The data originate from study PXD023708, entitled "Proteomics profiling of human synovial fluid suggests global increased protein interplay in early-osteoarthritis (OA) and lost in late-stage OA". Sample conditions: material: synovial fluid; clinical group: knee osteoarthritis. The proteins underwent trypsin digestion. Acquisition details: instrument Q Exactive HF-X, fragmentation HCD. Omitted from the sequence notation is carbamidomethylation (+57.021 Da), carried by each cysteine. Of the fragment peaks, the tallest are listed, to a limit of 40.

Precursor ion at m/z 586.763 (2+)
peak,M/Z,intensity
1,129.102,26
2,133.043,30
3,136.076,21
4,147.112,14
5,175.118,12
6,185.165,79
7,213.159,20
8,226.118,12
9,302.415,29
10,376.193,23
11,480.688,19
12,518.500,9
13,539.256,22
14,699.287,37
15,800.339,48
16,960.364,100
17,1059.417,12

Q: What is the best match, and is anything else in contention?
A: LVCTCYGGSR
Est. probability: 0.99

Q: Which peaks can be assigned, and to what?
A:
| m/z | ion |
|---|---|
| 133.043 | Imm-C(cam) |
| 136.076 | Imm-Y |
| 175.118 | y1 |
| 185.165 | a2 |
| 213.159 | b2 |
| 376.193 | y4 |
| 480.688 | y8^2 |
| 539.256 | y5 |
| 699.287 | y6 |
| 800.339 | y7 |
| 960.364 | y8 |

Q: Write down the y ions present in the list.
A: y1, y4, y5, y6, y7 and y8.

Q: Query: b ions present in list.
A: b2.

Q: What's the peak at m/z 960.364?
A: The ion at m/z 960.364 is y8, corresponding to the last 8 residues (CTCYGGSR), charge 1+.